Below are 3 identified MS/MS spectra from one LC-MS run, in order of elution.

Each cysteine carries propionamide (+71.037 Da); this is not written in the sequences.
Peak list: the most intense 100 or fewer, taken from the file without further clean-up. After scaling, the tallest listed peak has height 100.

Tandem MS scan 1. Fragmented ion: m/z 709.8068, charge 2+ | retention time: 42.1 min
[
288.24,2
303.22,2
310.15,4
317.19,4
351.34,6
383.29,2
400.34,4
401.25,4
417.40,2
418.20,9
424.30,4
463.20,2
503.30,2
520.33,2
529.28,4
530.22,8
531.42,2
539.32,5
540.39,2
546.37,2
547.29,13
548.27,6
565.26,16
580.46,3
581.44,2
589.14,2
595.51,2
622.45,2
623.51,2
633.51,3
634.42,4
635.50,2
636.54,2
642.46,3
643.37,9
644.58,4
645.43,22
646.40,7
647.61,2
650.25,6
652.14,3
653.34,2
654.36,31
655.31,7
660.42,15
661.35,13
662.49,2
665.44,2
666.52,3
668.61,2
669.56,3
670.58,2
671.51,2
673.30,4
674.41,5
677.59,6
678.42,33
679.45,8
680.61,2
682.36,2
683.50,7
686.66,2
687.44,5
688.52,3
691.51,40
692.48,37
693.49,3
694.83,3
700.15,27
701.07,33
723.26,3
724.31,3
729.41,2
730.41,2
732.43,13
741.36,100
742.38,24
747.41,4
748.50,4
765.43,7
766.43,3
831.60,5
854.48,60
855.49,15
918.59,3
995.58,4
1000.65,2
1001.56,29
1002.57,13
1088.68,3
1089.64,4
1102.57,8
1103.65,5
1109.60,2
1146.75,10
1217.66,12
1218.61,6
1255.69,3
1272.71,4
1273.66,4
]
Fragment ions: 424.30: y(3) +NYK | 539.32: y(4) +D | 654.36: y(5) +N[Deamidated] | 741.36: y(6) +S | 854.48: y(7) +I | 1001.56: y(8) +F | 1102.57: y(9) +T | 1217.66: y(10) +D | 317.19: b(3) +SND | 418.20: b(4) +T | 565.26: b(5) +F | 678.42: b(6) +I | 765.43: b(7) +S | 995.58: b(9) +N[Deamidated]D | 1109.60: b(10) +N | 1272.71: b(11) +Y | 401.25: b(4)-NH3 | 547.29: b(5)-H2O | 660.42: b(6)-H2O | 747.41: b(7)-H2O | 701.07: precursor-H2O++ | 540.39: y(4) 13C | 655.31: y(5) 13C | 679.45: b(6) 13C | 742.38: y(6) 13C | 766.43: b(7) 13C | 855.49: y(7) 13C | 1002.57: y(8) 13C | 1103.65: y(9) 13C | 1218.61: y(10) 13C
Assignment: SNDTFISN[Deamidated]DNYK (95%)
Theoretical neutral mass: 1417.5998 Da; Error: -0.5 ppm; Cleavages seen: 10 of 11; Source protein: Alpha-mannosidase (CD630_30120, Q184K1); Protein's organism: Clostridioides difficile; Order taken from the database: S1-N2

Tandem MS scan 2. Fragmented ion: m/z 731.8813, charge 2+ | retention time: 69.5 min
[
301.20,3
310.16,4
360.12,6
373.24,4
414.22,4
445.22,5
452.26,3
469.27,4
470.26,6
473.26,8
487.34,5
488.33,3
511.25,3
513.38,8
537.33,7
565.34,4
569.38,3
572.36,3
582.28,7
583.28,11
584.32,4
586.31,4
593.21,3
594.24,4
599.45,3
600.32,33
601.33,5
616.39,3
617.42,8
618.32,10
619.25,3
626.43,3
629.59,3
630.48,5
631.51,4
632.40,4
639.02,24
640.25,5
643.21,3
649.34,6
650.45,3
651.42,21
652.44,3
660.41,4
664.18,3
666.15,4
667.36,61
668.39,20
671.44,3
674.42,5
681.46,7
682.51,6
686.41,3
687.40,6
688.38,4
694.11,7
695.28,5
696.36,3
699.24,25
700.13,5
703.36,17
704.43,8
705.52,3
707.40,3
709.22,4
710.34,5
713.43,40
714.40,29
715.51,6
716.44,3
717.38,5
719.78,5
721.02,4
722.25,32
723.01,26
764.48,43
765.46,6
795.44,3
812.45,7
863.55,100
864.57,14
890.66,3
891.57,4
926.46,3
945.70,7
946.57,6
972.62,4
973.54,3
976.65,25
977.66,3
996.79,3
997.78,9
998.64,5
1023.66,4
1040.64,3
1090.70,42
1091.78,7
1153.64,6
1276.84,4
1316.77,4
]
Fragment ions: 310.16: y(2) +YK | 537.33: y(4) +NL | 651.42: y(5) +N | 764.48: y(6) +L | 863.55: y(7) +V | 976.65: y(8) +I | 1090.70: y(9) +N | 1276.84: y(11) +N[Deamidated]A | 639.02: y(11)++ | 373.24: b(4) | 487.34: b(5) +N | 600.32: b(6) +I | 699.24: b(7) +V | 812.45: b(8) +L | 926.46: b(9) +N | 1040.64: b(10) +N | 1153.64: b(11) +L | 1316.77: b(12) +Y | 469.27: b(5)-H2O | 470.26: b(5)-NH3 | 582.28: b(6)-H2O | 583.28: b(6)-NH3 | 681.46: b(7)-H2O | 795.44: b(8)-NH3 | 671.44: a(7) | 584.32: b(6)-NH3 13C | 601.33: b(6) 13C | 652.44: y(5) 13C | 700.13: b(7) 13C | 765.46: y(6) 13C | 864.57: y(7) 13C | 977.66: y(8) 13C | 1091.78: y(9) 13C
Assignment: DAN[Deamidated]ANIVLNNLYK (98%)
Theoretical neutral mass: 1461.7464 Da; Error: +1.2 ppm; Cleavages seen: 10 of 12; Source protein: DNA gyrase subunit A (gyrA, Q18C90); Protein's organism: Clostridioides difficile; Order taken from the database: D1-A2, N3-A4

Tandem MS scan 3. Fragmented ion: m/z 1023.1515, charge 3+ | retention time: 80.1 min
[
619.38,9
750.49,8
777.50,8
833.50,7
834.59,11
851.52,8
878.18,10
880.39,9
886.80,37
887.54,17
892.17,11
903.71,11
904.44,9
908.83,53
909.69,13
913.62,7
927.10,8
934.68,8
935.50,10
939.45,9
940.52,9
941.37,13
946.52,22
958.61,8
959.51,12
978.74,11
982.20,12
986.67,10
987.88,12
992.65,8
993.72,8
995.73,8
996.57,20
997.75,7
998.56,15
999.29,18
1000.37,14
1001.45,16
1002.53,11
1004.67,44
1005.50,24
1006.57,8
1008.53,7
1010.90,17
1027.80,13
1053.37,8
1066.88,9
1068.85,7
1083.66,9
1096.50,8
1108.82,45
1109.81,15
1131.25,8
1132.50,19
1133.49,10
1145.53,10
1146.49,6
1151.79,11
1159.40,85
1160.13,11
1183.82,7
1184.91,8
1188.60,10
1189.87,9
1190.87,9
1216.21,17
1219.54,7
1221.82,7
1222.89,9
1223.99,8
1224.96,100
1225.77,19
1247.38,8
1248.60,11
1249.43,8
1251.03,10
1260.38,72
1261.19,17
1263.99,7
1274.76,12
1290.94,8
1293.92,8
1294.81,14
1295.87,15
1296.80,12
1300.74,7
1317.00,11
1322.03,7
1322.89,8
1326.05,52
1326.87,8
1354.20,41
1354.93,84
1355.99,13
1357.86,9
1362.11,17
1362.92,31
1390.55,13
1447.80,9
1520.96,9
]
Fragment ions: 777.50: y(6) | 1520.96: y(14) | 892.17: y(16)++ +YV | 999.29: y(18)++ +N[Deamidated]V | 1027.80: y(19)++ +G | 1108.82: y(20)++ +Y | 1159.40: y(21)++ +T | 1224.96: y(22)++ +M | 1260.38: y(23)++ +A | 1326.05: y(24)++ +M | 619.38: b(6) | 946.52: y(8)-NH3 | 1053.37: b(10)-H2O or b(20)++
Assignment: DLGMMAMTYGN[Deamidated]VYVAQVAMGADKNQFIK (85%); else anything else (15%)
Theoretical neutral mass: 3066.4323 Da; Error: +0.1 ppm; Cleavages seen: 10 of 27; Source protein: Pyruvate:ferredoxin oxidoreductase (pfo, Q183B6); Protein's organism: Clostridioides difficile; Order taken from the database: D1-M4, N11-V12, Y13-V14, A15-D22, K23-K28

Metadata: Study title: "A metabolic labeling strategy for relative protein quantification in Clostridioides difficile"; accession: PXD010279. Origin (species): Clostridioides difficile 630. Experimental condition: strain: 630Δerm; material: cells; extract: cytosolic protein fraction; medium: brain heart infusion (BHI) complex medium; time: late exponential phase; internal standard: 15N-labelled cells grown on 15N-CDCM. Digestion protease: trypsin. Instrument = LTQ Orbitrap Velos; fragmentation = CID. Fragments were measured at unit resolution, so match them within 0.5 m/z.